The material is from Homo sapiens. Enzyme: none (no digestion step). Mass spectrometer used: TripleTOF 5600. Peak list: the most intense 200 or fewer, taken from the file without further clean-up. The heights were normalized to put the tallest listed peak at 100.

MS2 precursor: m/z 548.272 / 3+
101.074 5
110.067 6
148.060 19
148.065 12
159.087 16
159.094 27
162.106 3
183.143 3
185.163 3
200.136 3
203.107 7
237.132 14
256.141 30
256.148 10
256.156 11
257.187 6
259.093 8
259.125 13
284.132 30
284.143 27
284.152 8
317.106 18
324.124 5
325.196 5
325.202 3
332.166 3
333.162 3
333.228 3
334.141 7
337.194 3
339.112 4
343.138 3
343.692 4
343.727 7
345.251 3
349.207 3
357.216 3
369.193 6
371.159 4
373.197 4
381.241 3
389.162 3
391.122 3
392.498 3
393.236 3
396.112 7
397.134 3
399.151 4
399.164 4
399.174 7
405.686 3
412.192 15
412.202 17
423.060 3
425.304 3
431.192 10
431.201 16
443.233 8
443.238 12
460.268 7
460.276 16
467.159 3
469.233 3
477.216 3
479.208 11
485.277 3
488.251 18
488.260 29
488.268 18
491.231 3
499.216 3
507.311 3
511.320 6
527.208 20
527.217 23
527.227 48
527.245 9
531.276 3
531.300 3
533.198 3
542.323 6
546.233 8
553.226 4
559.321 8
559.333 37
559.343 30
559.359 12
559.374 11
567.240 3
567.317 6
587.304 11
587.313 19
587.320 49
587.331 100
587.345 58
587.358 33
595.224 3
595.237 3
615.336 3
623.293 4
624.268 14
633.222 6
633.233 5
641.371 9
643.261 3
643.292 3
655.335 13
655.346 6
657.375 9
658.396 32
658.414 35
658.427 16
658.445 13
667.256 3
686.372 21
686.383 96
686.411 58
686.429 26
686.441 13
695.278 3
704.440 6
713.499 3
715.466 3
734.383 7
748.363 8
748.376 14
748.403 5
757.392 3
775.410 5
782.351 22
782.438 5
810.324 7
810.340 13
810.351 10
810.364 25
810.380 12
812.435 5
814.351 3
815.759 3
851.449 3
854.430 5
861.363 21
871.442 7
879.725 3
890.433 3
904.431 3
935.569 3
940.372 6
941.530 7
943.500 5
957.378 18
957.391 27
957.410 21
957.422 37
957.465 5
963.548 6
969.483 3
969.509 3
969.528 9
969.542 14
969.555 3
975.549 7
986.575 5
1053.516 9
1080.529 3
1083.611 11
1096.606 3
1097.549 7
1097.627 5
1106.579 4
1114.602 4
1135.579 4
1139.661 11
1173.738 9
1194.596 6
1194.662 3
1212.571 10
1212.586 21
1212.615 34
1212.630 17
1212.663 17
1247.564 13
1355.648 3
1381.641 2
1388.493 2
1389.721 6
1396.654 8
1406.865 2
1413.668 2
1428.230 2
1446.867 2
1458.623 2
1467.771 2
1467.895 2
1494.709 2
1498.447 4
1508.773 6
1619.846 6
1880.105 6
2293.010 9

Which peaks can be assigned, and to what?
y1 148.060
y2 334.141
y3 431.192
y7 957.410
b3 325.196
b4 488.260
b5 587.331
b8 969.528
b10 1212.615
b11^2+ 655.335
b12^2+ 748.376
y7-17 940.372
b2-17 237.132
b10-18 1194.596
a4 460.268
a5 559.333
a8 941.530
internal PAY 332.166
internal DPW 399.164
internal PWQ 412.202
internal PWQD 527.227
internal PWQDP 624.268
internal PWQDPW 810.351
imm(W) 159.094

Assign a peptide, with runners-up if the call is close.
1. RPAYVVPWQDPWE - 99%

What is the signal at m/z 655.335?
m/z 655.335 is identified as b11^2+, representing the first 11 residues (RPAYVVPWQDP), charge 2+.